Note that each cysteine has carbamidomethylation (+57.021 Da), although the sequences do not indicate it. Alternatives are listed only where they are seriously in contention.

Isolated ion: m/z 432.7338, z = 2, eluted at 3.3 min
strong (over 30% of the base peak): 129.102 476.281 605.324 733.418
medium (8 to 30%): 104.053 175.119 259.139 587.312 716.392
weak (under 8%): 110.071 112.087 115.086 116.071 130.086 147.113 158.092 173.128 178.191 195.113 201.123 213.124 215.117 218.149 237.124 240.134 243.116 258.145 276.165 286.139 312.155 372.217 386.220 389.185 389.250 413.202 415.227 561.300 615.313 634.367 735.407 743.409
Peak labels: 104.053 Imm-M, 112.087 Imm-R-NH3, 158.092 y1-NH3, 173.128 int. SI-CO, 175.119 y1, 201.123 int. SI, 240.134 int. KE-H2O, 243.116 b2-NH3, 258.145 int. KE, 259.139 y2-NH3, 276.165 y2, 389.185 b3, 389.250 y3, 476.281 y4, 587.312 y5-H2O, 605.324 y5, 716.392 y6-NH3, 733.418 y6
Top candidate: MKESITR, probability 99%
Molecular formula: C35H65N11O12S
Explained intensity: 69%
Cleavages seen: 6 of 6
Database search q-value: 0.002
Measured neutral mass: 863.453 Da

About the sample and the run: Protein cleavage by trypsin. Acquisition was done on Orbitrap Fusion Lumos.